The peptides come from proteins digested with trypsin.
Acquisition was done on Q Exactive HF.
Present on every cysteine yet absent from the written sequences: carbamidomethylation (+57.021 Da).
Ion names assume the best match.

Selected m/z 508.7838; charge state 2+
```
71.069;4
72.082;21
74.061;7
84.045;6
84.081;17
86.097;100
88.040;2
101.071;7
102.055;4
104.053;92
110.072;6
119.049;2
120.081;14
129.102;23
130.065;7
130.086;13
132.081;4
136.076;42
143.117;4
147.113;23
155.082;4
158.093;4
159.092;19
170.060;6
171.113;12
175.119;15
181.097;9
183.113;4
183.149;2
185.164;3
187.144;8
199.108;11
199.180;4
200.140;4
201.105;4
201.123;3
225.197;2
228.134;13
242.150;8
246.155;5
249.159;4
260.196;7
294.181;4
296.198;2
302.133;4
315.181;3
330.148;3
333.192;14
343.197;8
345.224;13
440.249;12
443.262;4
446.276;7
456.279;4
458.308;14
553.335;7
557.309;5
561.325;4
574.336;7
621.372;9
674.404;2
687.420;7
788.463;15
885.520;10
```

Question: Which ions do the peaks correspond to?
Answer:
mz,ion
147.113,y1
333.192,y2
446.276,y3
574.336,y4
687.420,y5
788.463,y6
885.520,y7
443.262,y7 2+
330.148,b3
129.102,y1-H2O
130.086,y1-NH3
315.181,y2-H2O
557.309,y4-NH3
201.105,a2
171.113,int PT-CO
181.097,int PT-H2O
199.108,int PT
242.150,int IQ
343.197,int TIQ
440.249,int PTIQ
456.279,int TIQL
553.335,int PTIQL
74.061,Imm-T
84.045,Imm-Q-NH3
84.081,Imm-K-NH3
86.097,Imm-L/I
101.071,Imm-Q
104.053,Imm-M
159.092,Imm-W

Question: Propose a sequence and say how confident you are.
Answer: MPTIQLWK, probability 0.99